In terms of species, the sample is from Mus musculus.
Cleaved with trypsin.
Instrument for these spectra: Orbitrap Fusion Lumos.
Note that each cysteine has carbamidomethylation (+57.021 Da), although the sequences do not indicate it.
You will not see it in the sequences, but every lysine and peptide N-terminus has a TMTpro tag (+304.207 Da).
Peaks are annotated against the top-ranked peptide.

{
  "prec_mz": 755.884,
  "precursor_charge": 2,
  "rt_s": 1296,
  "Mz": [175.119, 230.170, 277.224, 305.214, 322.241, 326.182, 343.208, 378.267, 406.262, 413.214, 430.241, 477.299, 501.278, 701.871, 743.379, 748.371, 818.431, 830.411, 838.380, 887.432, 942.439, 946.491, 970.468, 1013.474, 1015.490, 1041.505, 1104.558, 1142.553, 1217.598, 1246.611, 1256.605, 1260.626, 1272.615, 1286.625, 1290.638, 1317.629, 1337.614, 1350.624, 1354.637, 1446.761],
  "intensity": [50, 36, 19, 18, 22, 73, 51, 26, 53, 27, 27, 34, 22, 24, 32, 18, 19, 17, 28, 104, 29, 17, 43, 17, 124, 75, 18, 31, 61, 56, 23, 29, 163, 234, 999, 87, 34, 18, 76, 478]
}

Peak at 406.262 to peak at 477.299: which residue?
gap=71.037; residue=alanine (A); residue mass=71.037

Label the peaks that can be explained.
[(175.119, "y1"), (343.208, "y3"), (430.241, "y4"), (501.278, "y5"), (743.379, "y7"), (830.411, "y8"), (887.432, "y9"), (406.262, "b1"), (477.299, "b2"), (326.182, "y3-NH3"), (413.214, "y4-NH3"), (970.468, "y10-CH4SO"), (1041.505, "y11-CH4SO"), (818.431, "b6-CH4SO"), (946.491, "b7-CH4SO"), (1104.558, "b9-CH4SO"), (378.267, "a1"), (305.214, "cleaved tag")]

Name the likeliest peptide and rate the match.
TAM(ox)GSNQASPAR, 99%

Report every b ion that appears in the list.
b1 and b2.

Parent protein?
Protein Niban 1 (Niban1, Q3UW53), residues 587 to 598.